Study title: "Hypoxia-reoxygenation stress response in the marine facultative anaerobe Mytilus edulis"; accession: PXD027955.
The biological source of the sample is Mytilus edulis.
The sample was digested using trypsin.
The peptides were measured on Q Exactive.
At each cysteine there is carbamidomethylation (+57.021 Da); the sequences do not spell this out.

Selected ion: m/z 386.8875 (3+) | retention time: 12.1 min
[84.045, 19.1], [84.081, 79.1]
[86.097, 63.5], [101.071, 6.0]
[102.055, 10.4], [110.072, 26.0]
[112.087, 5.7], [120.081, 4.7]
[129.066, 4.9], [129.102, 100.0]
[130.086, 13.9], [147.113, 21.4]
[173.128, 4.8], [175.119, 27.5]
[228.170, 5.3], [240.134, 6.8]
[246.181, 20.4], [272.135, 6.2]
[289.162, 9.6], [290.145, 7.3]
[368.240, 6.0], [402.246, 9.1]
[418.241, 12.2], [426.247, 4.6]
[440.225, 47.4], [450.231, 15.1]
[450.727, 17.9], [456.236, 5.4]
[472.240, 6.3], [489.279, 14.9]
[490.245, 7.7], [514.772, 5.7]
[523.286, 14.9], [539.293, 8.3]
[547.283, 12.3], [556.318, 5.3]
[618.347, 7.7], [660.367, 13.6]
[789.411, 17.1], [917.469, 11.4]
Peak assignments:
| m/z | ion |
|---|---|
| 175.12 | y1 +R |
| 290.15 | y2 +D |
| 418.24 | y3 +K |
| 547.28 | y4 +E |
| 660.37 | y5 +L |
| 789.41 | y6 +E |
| 917.47 | y7 +Q |
| 523.29 | y8²⁺ +K |
| 272.14 | y2-H2O |
| 450.23 | y7-H2O²⁺ |
| 450.73 | y7-NH3²⁺ |
| 514.77 | y8-NH3²⁺ |
| 84.05 | imm. E-H2O |
| 84.08 | imm. K-NH3 |
| 86.10 | imm. L/I |
| 101.07 | imm. Q |
| 102.06 | imm. E |
| 112.09 | imm. R-NH3 |
Best hit: IKQELEKDR, near certain
Mods: none
Chemical formula: C49H87N15O17
Theoretical neutral mass: 1157.6404 Da
Mass error: +0.2 ppm
Intensity explained: 50%
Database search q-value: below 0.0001
Observed mass: 1157.641 Da